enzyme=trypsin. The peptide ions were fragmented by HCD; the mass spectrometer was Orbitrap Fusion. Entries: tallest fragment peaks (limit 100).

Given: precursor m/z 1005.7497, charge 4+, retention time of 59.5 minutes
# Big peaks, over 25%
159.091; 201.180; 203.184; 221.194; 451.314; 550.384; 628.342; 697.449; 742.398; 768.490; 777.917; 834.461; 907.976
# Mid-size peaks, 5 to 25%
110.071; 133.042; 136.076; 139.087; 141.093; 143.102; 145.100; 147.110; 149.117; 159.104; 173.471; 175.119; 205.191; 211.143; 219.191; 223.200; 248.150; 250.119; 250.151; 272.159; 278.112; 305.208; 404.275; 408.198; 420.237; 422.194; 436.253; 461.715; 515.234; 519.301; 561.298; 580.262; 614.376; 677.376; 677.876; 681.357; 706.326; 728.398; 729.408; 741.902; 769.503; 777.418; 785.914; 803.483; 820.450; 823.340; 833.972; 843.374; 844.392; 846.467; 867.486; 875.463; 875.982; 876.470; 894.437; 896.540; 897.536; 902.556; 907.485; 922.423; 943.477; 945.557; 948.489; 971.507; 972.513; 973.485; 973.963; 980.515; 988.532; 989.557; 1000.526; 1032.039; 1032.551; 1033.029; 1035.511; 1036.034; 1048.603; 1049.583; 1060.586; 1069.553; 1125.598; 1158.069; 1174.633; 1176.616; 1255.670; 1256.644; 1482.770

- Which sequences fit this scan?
  [iTRAQ8plex]-MK[iTRAQ8plex]EEEVEALM[Oxidation]AGQEDSNGC[Carbamidomethyl]INYEAFVK[iTRAQ8plex] - confident, 99%

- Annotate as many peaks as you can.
  m/z 133.042: imm. C(cam)
m/z 136.076: imm. Y
m/z 436.253: b1
m/z 451.314: y1
m/z 550.384: y2
m/z 628.342: b5++
m/z 677.876: b6++
m/z 697.449: y3
m/z 742.398: b7++
m/z 768.490: y4
m/z 777.917: b8++
m/z 834.461: b9++
m/z 897.536: y5
m/z 907.976: b10++
m/z 1036.034: b13++
m/z 1060.586: y6
m/z 1158.069: b15++
m/z 1174.633: y7
m/z 1255.670: b5

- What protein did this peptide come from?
  Myosin light chain 1/3, skeletal muscle isoform (A0A4X1UWV2), residues 286 to 312; the same sequence is also encoded elsewhere (other genes: 15).

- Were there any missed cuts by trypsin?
  Missed sites: 1, after K2.

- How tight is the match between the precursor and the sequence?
  Against the calculated m/z of 1005.7505, the error is -0.8 ppm.

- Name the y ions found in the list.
  y1, y2, y3, y4, y5, y6 and y7.